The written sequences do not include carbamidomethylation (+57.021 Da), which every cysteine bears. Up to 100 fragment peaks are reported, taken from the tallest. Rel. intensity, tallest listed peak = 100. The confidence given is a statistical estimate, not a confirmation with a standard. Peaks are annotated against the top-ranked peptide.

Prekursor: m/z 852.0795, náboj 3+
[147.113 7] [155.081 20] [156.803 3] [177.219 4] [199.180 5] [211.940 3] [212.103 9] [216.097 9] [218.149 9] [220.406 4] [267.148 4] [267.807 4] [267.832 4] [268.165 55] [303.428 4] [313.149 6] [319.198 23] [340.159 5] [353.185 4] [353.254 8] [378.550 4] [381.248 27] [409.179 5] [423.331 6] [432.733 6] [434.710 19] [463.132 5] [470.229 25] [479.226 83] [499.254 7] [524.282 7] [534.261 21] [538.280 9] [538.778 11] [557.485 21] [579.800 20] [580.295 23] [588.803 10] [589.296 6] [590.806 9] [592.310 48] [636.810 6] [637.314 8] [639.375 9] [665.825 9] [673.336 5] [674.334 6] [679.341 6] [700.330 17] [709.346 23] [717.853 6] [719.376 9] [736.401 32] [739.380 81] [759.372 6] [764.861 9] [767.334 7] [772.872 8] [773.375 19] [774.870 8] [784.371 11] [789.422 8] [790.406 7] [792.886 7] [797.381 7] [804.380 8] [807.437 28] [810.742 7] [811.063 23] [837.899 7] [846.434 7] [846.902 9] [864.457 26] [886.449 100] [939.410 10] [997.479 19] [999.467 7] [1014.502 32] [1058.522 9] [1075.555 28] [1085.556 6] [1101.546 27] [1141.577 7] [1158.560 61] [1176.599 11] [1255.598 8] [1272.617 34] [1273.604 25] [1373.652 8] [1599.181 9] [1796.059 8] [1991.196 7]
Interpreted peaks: y7 = 886.449, y4 = 479.226, y6 = 739.380, y10 = 1158.560, int PGI = 268.165, y5 = 592.310, y11 = 1272.617, y8 = 1014.502, int PGIL = 381.248, y9 = 1101.546, y3 = 319.198, b2 = 155.081, y8-NH3 = 997.479, y14-NH3++ = 784.371, y2 = 218.149, int NT = 216.097, b3 = 212.103, y12 = 1373.652, y11++ isotope = 637.314, y14++ = 792.886, y1 = 147.113, int PNT = 313.149, y11++ = 636.810, int NAGP = 340.159
Assignment: GPGILSMANAGPNTNGSQFFICTAK via the M+1 peak
Estimated confidence: 90%
Calculated monoisotopic mass: 2552.2152 Da
Cleavages seen: 15 of 24
Protein match: Peptidyl-prolyl cis-trans isomerase A (PPIA, P62937)
Location: 94-118
Taxon: Homo sapiens
Observed mass: 2553.217 Da (M+1 peak)

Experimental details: The sample analysed here came from Homo sapiens. Sample conditions: strain: NB4; material: cells; medium: RPMI-1640; method: label-free nanoLC-MS/MS, Q Exactive, Top10 HCD. Note that fragmentation was by HCD.